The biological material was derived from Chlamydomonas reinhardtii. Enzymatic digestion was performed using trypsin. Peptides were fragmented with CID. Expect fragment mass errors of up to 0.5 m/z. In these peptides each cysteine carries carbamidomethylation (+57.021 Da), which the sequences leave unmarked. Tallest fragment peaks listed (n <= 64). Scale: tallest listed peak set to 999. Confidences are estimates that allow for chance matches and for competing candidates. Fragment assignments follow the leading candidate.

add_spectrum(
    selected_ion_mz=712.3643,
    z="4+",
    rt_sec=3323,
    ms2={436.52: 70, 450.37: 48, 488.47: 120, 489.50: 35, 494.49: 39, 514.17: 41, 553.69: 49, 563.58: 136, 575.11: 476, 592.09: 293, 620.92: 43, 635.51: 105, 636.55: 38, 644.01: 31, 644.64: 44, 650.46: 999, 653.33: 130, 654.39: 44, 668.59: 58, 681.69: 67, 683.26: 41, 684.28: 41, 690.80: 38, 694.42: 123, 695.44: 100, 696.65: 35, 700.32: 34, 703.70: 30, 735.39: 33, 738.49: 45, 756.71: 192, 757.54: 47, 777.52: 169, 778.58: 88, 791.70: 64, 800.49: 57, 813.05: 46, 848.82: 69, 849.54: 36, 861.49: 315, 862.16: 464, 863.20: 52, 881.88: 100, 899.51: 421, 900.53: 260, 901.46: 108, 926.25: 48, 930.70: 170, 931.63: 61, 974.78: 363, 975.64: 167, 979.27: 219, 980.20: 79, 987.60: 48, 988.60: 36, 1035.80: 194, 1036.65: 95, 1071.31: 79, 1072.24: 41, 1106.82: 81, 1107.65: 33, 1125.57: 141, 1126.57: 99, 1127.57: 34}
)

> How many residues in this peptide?
27 amino acid residues.

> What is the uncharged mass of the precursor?
By the relation M = (m/z − 1.00728) × 4, M is 2845.428 Da.

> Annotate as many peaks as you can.
488.47 = y4, 489.50 = y4 isotope, 563.58 = b10++, 575.11 = y17+++, 635.51 = y5, 636.55 = y5 isotope, 650.46 = y19+++, 653.33 = b19+++, 756.71 = y15++, 777.52 = y7, 778.58 = y7 isotope, 800.49 = b7, 813.05 = y16++, 861.49 = y17++, 881.88 = y25+++, 899.51 = b8, 900.53 = b8 isotope, 926.25 = y18++, 930.70 = b18++, 974.78 = y19++, 979.27 = b19++, 987.60 = y9, 988.60 = y9 isotope, 1035.80 = b20++, 1106.82 = b22++, 1125.57 = b10, 1126.57 = b10 isotope

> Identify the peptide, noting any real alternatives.
  FGVMDHIVPEPLGGAHSDPLAAFPMIK	99%